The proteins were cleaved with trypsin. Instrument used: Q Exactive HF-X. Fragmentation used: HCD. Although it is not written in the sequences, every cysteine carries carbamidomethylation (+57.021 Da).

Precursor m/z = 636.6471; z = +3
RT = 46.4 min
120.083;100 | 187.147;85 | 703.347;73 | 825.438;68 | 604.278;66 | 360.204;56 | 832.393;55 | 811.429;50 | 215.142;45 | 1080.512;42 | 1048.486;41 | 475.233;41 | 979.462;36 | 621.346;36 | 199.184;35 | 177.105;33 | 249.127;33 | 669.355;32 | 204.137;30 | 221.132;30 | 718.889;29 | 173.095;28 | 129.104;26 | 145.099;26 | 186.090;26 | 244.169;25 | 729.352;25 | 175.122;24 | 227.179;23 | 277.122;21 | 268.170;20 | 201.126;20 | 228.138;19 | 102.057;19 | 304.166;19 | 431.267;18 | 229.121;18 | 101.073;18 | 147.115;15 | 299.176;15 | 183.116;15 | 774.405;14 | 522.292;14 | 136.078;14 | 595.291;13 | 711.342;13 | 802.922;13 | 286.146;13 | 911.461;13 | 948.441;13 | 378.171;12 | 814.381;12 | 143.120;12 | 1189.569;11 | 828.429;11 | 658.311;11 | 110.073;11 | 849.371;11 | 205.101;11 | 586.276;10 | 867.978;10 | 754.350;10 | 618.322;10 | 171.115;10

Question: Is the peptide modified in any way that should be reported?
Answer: No modifications to list.

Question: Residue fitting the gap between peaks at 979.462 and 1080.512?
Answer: For a gap of 101.050, the match is threonine (T), with residue mass 101.048.

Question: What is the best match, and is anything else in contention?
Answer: TLEEGQAVTFEVEDGQR
Match confidence: almost certain, 99%

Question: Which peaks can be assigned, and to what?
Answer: {"101.073": "immonium Q", "102.057": "immonium E", "120.083": "immonium F", "143.120": "internal AV-CO", "171.115": "internal AV", "175.122": "y1", "183.116": "internal VT-H2O", "186.090": "internal GQ", "187.147": "a2", "201.126": "internal VT", "215.142": "b2", "221.132": "internal TF-CO", "229.121": "internal EV", "249.127": "internal TF", "277.122": "internal FE", "299.176": "internal QAV", "360.204": "y3", "378.171": "internal TFE", "475.233": "y4", "604.278": "y5", "658.311": "b6", "703.347": "y6", "711.342": "b7-H2O", "729.352": "b7", "814.381": "y7-H2O", "828.429": "b8", "832.393": "y7", "911.461": "b9-H2O", "979.462": "y8", "1080.512": "y9"}

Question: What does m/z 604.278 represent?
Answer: For m/z 604.278, the assignment is y5: the last 5 residues (EDGQR), charge 1+.

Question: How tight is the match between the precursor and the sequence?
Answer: The theoretical value, m/z 636.6376, yields a relative error of +15.0 ppm.